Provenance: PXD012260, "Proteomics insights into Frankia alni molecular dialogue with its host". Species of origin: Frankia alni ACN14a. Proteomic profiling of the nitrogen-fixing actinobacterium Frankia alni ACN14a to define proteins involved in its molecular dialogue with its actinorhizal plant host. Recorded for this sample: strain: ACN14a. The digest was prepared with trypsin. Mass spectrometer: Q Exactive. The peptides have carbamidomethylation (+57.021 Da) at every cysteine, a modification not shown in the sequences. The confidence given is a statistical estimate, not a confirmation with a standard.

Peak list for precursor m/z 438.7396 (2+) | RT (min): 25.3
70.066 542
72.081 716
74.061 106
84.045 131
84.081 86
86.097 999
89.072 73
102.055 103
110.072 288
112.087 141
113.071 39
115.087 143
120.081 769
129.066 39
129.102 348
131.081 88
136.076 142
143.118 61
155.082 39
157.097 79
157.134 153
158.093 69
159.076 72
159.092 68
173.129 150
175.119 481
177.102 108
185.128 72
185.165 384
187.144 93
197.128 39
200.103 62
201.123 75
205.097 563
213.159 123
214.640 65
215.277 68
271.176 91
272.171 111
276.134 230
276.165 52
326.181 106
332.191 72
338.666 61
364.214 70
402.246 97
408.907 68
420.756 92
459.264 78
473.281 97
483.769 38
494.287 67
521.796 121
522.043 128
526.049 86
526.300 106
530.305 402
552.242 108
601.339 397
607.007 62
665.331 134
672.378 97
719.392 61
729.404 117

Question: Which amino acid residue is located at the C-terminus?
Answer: R, arginine.

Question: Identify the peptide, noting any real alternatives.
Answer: FGAAGAGGLR [99%]

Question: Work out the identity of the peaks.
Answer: 86.097 -> imm(L/I) | 112.087 -> imm(R-NH3) | 120.081 -> imm(F) | 129.066 -> internal GA | 158.093 -> y1-NH3 | 175.119 -> y1 | 177.102 -> a2 | 200.103 -> internal GAA | 205.097 -> b2 | 271.176 -> y2-NH3 | 276.134 -> b3 | 402.246 -> y4 | 473.281 -> y5 | 530.305 -> y6 | 601.339 -> y7 | 672.378 -> y8 | 729.404 -> y9

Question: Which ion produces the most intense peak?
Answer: Peak at m/z 86.097, assigned imm(L/I): the immonium ion of leucine or isoleucine.

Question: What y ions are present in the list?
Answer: y1, y4, y5, y6, y7, y8 and y9.